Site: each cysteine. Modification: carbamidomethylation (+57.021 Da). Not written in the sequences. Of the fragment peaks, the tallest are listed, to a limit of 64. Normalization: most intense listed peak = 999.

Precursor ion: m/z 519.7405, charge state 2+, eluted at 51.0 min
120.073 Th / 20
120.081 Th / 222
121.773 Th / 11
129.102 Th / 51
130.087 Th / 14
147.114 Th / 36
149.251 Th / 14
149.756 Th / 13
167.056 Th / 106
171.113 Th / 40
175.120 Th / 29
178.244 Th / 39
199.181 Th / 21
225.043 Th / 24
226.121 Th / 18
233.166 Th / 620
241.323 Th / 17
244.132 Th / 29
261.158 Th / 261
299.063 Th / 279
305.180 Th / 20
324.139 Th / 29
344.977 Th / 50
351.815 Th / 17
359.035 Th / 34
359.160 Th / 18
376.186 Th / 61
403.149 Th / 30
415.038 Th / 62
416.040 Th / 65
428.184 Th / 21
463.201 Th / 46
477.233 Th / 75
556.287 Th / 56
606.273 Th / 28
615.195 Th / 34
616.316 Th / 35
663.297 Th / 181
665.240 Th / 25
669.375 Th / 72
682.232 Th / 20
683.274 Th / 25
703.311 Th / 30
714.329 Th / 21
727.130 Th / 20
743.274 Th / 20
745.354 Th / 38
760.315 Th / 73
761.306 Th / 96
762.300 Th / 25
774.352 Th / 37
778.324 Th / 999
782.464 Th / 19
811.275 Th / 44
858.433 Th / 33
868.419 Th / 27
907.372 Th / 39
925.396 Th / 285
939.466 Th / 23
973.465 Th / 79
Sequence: LFN(deam)GETDNK
ID confidence: confident
Lower-ranked matches: none
Modified residues: deamidation on N3
Formula: C44H67N11O18
Theoretical neutral mass: 1037.4666 Da
Cleavages seen: 8 of 8
Protein: Glutathione reductase, mitochondrial (gsr-1, Q93379)
Precursor neutral mass: 1037.466 Da
Fragment assignments: 120.081 [F immonium] | 129.102 [y1-18] | 130.087 [y1-17] | 147.114 [y1] | 233.166 [a2] | 244.132 [y2-17] | 261.158 [b2] | 359.160 [b3-17] | 376.186 [b3] | 403.149 [internal N(deam)GET] | 463.201 [y8^2] | 477.233 [y4] | 606.273 [y5] | 663.297 [b6] | 760.315 [b7-18] | 761.306 [b7-17] | 778.324 [b7] | 907.372 [y8-18] | 925.396 [y8]

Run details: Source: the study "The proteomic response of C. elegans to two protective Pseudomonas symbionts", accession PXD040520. The sample is from Caenorhabditis elegans. Recorded for this sample: material: whole body; genotype: wild type; treatment: Pseudomonas lurida MYb11; time: 12 h post L4 (young adult); medium: peptone-free medium plates. Protein cleavage by trypsin. The measurements used Orbitrap Fusion Lumos as the mass spectrometer and HCD for fragmentation.